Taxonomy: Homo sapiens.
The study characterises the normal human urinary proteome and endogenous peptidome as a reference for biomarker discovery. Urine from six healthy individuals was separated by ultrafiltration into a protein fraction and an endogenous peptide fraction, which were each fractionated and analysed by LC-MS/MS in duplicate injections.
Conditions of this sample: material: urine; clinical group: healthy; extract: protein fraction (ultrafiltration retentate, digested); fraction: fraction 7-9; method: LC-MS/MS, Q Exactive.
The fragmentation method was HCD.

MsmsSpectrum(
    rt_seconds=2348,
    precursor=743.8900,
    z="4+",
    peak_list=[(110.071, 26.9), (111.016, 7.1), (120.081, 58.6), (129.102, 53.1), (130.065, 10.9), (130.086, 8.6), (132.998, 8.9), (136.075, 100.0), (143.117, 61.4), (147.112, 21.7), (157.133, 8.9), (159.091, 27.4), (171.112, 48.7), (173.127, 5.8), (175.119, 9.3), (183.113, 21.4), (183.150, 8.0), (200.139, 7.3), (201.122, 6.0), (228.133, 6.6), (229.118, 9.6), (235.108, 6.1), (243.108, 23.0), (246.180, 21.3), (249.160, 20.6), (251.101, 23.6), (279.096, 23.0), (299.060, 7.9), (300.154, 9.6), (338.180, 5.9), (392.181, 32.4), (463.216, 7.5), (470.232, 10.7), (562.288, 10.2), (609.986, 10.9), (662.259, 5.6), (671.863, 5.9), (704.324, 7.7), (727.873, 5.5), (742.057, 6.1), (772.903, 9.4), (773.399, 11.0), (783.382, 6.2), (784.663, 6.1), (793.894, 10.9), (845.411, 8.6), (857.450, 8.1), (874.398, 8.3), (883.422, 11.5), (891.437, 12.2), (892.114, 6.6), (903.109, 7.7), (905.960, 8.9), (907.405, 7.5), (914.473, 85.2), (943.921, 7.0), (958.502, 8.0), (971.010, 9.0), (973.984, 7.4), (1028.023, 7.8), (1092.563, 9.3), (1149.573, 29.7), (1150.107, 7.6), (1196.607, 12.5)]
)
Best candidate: VAIDYINQNLPWGYKHTLNQIDEVK with an M+1 precursor, 0.70 / VAIDYINQ(+0.98)NLPWGYKHTLNQIDEVK, 0.10 / VAIDYIN(+0.98)QNLPWGYKHTLNQIDEVK, 0.05
Protein: Alpha-2-HS-glycoprotein (AHSG, P02765)
Organism: Homo sapiens
Neutral mass: 2971.531 Da (M+1 peak)
Peak assignments under the best match: 147.112 [y1] | 246.180 [y2] | 958.502 [y8] | 1196.607 [y10] | 772.903 [y13++] | 914.473 [y15++] | 609.986 [y15+++] | 971.010 [y16++] | 1028.023 [y17++] | 171.112 [b2] | 562.288 [b5] | 129.102 [y1-H2O] | 130.086 [y1-NH3] | 857.450 [y14-NH3++] | 905.960 [y15-NH3++] | 143.117 [a2] | 200.139 [IN-CO internal] | 201.122 [ID-CO internal] | 228.133 [IN internal] | 229.118 [ID internal] | 243.108 [NQ internal] | 251.101 [DY-CO internal] | 279.096 [DY internal] | 300.154 [AID internal] | 392.181 [IDY internal] | 463.216 [AIDY internal] | 470.232 [INQN internal] | 110.071 [immonium H] | 136.075 [immonium Y] | 159.091 [immonium W] | 773.399 [y13++ 13C]